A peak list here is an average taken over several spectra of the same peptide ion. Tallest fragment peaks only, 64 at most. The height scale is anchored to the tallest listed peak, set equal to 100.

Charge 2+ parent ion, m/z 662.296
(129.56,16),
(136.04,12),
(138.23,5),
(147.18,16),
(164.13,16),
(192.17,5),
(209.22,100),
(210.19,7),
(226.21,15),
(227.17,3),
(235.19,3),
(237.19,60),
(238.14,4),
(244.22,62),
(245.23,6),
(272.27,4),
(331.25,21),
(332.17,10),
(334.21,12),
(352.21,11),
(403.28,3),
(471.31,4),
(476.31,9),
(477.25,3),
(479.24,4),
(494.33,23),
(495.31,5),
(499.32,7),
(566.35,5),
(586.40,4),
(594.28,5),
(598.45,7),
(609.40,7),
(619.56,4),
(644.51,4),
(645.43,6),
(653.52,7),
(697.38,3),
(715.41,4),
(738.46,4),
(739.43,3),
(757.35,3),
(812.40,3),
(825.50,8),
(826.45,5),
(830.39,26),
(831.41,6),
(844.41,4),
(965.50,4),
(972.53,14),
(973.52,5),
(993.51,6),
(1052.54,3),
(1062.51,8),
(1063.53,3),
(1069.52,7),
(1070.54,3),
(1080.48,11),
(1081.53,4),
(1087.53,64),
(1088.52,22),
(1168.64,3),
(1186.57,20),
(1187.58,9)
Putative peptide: HVDFSEDYSPK [0.99]
PTMs: none
Explained intensity: 82%
Order not shown by the fragments: none
Fragment assignments:
209.22 a2
1087.53 y9
244.22 y2
237.19 b2
830.39 b7
494.33 y4
1088.52 y9 isotope
331.25 y3
1186.57 y10
147.18 y1
226.21 y2-H2O
972.53 y8
136.04 immonium Y
334.21 b3-H2O
352.21 b3
1080.48 b9
1187.58 y10 isotope
476.31 y4-H2O
1062.51 b9-H2O
825.50 y7
499.32 b4
1069.52 y9-H2O
653.52 precursor-H2O++
609.40 y5
831.41 b7 isotope
993.51 b8
495.31 y4 isotope
826.45 y7 isotope
973.52 y8 isotope
715.41 b6
1081.53 b9 isotope
586.40 b5
738.46 y6
965.50 a8
471.31 a4
812.40 b7-H2O
1063.53 b9-H2O isotope
697.38 b6-H2O
1168.64 y10-H2O
1052.54 a9

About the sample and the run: The origin of the sample is Zea mays. Fragmentation mode: HCD. Fragment tolerance: 0.5 m/z.